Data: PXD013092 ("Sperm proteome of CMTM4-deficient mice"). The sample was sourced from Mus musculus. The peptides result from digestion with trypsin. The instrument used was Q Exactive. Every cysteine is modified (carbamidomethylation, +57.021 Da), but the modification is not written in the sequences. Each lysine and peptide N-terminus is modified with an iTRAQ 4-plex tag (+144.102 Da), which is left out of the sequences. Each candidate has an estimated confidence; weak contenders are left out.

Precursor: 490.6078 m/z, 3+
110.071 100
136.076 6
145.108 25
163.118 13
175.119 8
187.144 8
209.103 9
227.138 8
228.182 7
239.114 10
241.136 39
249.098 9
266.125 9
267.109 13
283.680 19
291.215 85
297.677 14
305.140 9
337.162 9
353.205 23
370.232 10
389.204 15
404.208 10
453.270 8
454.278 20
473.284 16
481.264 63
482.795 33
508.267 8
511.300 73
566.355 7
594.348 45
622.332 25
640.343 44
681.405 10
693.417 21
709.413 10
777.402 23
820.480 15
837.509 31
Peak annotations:
- 291.215: y1
- 454.278: y2
- 511.300: y3
- 640.343: y4
- 777.402: y5
- 389.204: y5^2
- 353.205: b2
- 481.264: b3
- 241.136: b3^2
- 594.348: b4
- 297.677: b4^2
- 693.417: b5
- 622.332: y4-H2O
- 453.270: a3
- 566.355: a4
- 239.114: internal HE-CO
- 249.098: internal HE-H2O
- 266.125: internal HQ
- 267.109: internal HE
- 110.071: imm H
- 136.076: imm Y
- 145.108: tag ion
Matches:
  AHQLVHEGYK [99%]
Modified residues: only the fixed ones | Chemical formula: C61[13C]6H104N18[15N]2O17 | Monoisotopic mass: 1468.8030 Da | Precursor mass error: -1.0 ppm | Cleavages seen: 8 of 9 | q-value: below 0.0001 | Source protein: Serine/threonine-protein phosphatase 6 catalytic subunit (Ppp6c, Q9CQR6) | Position in protein: 236-245 | Order not fixed by the main ion series: A1-H2